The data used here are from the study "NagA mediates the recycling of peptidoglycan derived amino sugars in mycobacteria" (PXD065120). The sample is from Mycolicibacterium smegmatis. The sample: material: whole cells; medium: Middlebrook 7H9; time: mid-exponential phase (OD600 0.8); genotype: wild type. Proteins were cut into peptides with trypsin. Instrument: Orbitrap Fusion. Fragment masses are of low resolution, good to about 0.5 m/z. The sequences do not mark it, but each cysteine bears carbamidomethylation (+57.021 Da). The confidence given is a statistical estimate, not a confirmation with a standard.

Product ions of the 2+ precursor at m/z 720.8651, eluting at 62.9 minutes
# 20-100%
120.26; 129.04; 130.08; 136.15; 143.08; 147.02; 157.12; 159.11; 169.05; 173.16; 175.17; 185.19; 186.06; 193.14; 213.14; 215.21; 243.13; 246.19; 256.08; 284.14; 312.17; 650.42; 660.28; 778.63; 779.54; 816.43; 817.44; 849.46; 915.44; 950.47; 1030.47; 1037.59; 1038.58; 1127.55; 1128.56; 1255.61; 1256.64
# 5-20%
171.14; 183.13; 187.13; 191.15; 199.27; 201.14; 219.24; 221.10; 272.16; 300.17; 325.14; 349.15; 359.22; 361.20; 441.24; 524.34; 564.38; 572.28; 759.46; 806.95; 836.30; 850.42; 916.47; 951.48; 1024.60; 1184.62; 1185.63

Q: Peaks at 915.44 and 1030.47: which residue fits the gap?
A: Observed 115.03, residue mass 115.03, matched to aspartate (D).

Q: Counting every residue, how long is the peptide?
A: 13 residues long.

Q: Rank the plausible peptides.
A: ELAPDVGVANNWR
Assignment confidence: 0.99

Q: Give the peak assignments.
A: 157.12 y1-H2O, 159.11 W immonium, 175.17 y1, 215.21 a2, 243.13 b2, 361.20 y2, 564.38 y10²⁺, 572.28 y4-NH3, 660.28 y5, 759.46 y6, 816.43 y7, 817.44 y7 M+1, 915.44 y8, 916.47 y8 M+1, 1030.47 y9, 1127.55 y10, 1128.56 y10 M+1

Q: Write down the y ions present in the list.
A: y1, y2, y5, y6, y7, y8, y9 and y10.

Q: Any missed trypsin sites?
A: There are none.